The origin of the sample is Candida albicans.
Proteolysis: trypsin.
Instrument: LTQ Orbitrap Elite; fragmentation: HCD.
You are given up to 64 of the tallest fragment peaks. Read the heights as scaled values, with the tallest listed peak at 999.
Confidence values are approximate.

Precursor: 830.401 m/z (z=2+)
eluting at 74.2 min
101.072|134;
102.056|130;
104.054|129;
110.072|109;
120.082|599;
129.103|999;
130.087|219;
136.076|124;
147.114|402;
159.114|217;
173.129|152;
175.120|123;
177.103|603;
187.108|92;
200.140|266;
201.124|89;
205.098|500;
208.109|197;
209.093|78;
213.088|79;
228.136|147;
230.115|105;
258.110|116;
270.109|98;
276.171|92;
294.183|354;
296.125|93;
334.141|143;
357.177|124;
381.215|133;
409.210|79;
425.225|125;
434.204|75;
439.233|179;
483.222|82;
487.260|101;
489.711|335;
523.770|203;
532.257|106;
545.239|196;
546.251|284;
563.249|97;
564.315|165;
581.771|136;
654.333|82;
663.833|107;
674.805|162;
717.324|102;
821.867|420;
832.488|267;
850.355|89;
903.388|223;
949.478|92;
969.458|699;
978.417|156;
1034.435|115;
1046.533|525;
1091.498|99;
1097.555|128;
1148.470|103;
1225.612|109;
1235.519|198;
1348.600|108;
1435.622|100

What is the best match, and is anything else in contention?
- GFETGAKPSMTQMFK	confident

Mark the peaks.
147.114 (y1), 294.183 (y2), 425.225 (y3), 654.333 (y5), 969.458 (y8), 1097.555 (y9), 1225.612 (y11), 663.833 (y12^2), 205.098 (b2), 334.141 (b3), 563.249 (b6), 129.103 (y1-18), 130.087 (y1-17), 276.171 (y2-18), 545.239 (b6-18), 1348.600 (b13-18), 674.805 (b13-18^2), 177.103 (a2), 230.115 (TGA internal), 101.072 (imm. Q), 102.056 (imm. E), 104.054 (imm. M), 120.082 (imm. F)

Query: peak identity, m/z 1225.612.
That's y11 at m/z 1225.612, in other words the last 11 residues (GAKPSMTQMFK), charge 1+.

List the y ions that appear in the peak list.
y1, y2, y3, y5, y8, y9, y11 and y12.